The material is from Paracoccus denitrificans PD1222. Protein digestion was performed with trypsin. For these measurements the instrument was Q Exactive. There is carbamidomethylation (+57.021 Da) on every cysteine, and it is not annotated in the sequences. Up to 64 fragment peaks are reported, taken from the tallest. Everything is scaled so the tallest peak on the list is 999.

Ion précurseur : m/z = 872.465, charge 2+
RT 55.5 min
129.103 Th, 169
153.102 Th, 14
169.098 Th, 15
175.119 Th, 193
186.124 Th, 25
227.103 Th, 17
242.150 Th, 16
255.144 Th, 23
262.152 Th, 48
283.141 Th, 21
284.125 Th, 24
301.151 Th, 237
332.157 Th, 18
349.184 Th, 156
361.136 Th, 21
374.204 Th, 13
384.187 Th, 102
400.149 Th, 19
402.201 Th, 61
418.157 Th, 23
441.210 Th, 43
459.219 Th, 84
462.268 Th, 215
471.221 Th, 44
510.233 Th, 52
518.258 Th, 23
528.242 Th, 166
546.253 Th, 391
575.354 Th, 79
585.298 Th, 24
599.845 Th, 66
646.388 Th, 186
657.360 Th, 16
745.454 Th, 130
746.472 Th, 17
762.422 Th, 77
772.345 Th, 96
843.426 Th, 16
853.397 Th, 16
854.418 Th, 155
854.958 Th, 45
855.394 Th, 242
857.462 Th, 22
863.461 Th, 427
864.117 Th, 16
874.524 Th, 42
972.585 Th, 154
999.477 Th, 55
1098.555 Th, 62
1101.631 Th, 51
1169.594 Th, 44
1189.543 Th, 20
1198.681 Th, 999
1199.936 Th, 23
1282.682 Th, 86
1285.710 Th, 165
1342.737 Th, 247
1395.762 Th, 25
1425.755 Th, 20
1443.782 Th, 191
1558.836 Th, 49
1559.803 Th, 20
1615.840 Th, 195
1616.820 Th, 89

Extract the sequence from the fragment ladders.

The precursor m/z of 872.465 at charge 2+ translates to a neutral mass of 1742.915 Da.

Reading from the C-terminal end, the y series starts at water plus a proton (19.018):
y1 175.119: +156.101 = R
y2 262.152: +87.033 = S
y3 349.184: +87.032 = S
y4 462.268: +113.084 = L/I
y5 575.354: +113.086 = L/I
y6 646.388: +71.034 = A
y7 745.454: +99.066 = V
y9 972.585: +227.131 = maybe A + R, or L/I + N, or Q + V; order not shown
y10 1101.631: +129.046 = E
y11 1198.681: +97.050 = P
y12 1285.710: +87.029 = S
y13 1342.737: +57.027 = G
y14 1443.782: +101.045 = T
y16 1615.840: +172.058 = maybe D + G; order not shown
Delta mass, final y ion to intact peptide (MH+): 128.08 = K

The b series is read from the N-terminus and starts from a proton (1.007):
b2 186.124: +185.117 = maybe G + K; order not shown
b3 301.151: +115.027 = D
b4 402.201: +101.050 = T
b5 459.219: +57.018 = G
b6 546.253: +87.034 = S
b8 772.345: +226.092 = maybe E + P; order not shown
b10 999.477: +227.132 = maybe A + R, or L/I + N, or Q + V; order not shown
b11 1098.555: +99.078 = V
b12 1169.594: +71.039 = A
b13 1282.682: +113.088 = L/I
b14 1395.762: +113.080 = L/I
Last b -> MH+ - H2O (whole peptide): 330.15 = an unread stretch

Joining the ladders at b 186.124 and y 1615.840: 57.03 = G

That gives KGDTGSPE[227.132 Da]VALLSSR; these steps do not settle the rest. I and L are not distinguished.

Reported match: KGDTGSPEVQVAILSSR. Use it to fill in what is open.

227.132: VQ, 227.127 by calculation
Total: 1742.916 Da calculated, 1742.915 Da from the precursor.

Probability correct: 99%
Identified fragments:
1198.681	y11
863.461	precursor-H2O^2
546.253	b6
1342.737	y13
301.151	b3
462.268	y4
1615.840	y16
175.119	y1
1443.782	y14
646.388	y6
528.242	b6-H2O
1285.710	y12
349.184	y3
972.585	y9
745.454	y7
384.187	b4-H2O
772.345	b8
1282.682	b13
459.219	b5
575.354	y5
599.845	y11^2
1098.555	b11
402.201	b4
999.477	b10
1101.631	y10
1558.836	y15
262.152	y2
1169.594	b12
441.210	b5-H2O
186.124	b2
1395.762	b14
284.125	b3-NH3
585.298	b12^2
518.258	a6
283.141	b3-H2O
361.136	int(DTGS)
1425.755	y14-H2O
332.157	y3-NH3
227.103	int(PE)
853.397	b9-H2O
169.098	b2-NH3
374.204	a4